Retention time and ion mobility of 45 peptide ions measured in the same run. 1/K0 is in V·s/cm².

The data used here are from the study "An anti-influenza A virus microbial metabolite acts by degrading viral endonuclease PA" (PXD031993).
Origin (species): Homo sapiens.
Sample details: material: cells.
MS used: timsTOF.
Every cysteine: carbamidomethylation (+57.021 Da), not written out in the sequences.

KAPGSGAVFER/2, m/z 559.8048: 13.6 min, 1/K0 0.890
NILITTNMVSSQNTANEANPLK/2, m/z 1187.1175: 59.7 min, 1/K0 1.304
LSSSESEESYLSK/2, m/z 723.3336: 22.9 min, 1/K0 0.990
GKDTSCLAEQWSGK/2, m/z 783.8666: 24.5 min, 1/K0 1.030
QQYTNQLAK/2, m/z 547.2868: 12.7 min, 1/K0 0.896
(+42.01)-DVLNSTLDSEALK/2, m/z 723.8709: 49.1 min, 1/K0 1.012
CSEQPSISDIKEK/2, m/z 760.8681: 19.6 min, 1/K0 1.029
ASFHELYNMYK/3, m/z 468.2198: 41.8 min, 1/K0 0.775
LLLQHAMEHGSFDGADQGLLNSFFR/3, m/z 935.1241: 77.9 min, 1/K0 1.037
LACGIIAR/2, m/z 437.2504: 26.4 min, 1/K0 0.804
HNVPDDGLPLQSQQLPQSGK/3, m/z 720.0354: 37.6 min, 1/K0 0.872
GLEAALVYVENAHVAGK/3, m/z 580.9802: 64.6 min, 1/K0 0.869
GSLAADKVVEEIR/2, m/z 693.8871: 38.1 min, 1/K0 1.045
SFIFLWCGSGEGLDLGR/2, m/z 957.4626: 86.4 min, 1/K0 1.163
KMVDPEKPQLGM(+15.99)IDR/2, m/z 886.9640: 25.8 min, 1/K0 1.119
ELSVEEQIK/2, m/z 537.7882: 29.2 min, 1/K0 0.882
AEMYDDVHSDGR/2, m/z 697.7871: 13.1 min, 1/K0 0.982
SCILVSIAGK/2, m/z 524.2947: 45.9 min, 1/K0 0.865
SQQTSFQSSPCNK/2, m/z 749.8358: 10.4 min, 1/K0 0.994
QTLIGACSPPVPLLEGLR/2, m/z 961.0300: 81.6 min, 1/K0 1.196
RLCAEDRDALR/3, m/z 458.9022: 9.7 min, 1/K0 0.787
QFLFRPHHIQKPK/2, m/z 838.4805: 15.6 min, 1/K0 1.112
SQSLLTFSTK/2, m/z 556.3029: 44.4 min, 1/K0 0.880
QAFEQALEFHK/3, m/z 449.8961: 39.1 min, 1/K0 0.763
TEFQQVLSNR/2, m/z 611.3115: 35.8 min, 1/K0 0.927
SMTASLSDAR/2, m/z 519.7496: 19.5 min, 1/K0 0.877
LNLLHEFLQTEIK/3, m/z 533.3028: 74.4 min, 1/K0 0.823
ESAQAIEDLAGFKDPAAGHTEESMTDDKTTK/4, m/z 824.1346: 44.8 min, 1/K0 1.047
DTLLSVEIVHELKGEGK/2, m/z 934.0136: 62.0 min, 1/K0 1.219
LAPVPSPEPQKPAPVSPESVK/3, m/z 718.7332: 36.0 min, 1/K0 0.947
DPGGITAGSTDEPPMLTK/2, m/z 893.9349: 45.6 min, 1/K0 1.134
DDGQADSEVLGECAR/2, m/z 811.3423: 26.2 min, 1/K0 1.042
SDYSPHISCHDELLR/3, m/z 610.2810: 30.3 min, 1/K0 0.877
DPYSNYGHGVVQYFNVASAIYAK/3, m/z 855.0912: 77.0 min, 1/K0 1.105
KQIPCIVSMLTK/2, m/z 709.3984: 55.3 min, 1/K0 1.014
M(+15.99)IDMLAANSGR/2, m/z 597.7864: 31.4 min, 1/K0 0.899
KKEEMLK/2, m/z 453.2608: 6.6 min, 1/K0 0.815
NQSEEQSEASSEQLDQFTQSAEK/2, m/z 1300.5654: 38.2 min, 1/K0 1.289
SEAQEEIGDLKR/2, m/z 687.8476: 19.4 min, 1/K0 0.979
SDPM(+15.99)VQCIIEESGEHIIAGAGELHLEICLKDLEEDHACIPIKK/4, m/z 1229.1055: 82.2 min, 1/K0 1.345
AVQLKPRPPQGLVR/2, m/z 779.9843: 26.4 min, 1/K0 1.089
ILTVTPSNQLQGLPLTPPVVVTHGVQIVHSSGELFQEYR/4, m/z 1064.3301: 83.6 min, 1/K0 1.199
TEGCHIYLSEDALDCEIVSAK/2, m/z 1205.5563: 56.0 min, 1/K0 1.274
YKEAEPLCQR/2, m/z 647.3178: 11.7 min, 1/K0 0.951
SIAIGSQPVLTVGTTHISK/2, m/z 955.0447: 49.4 min, 1/K0 1.237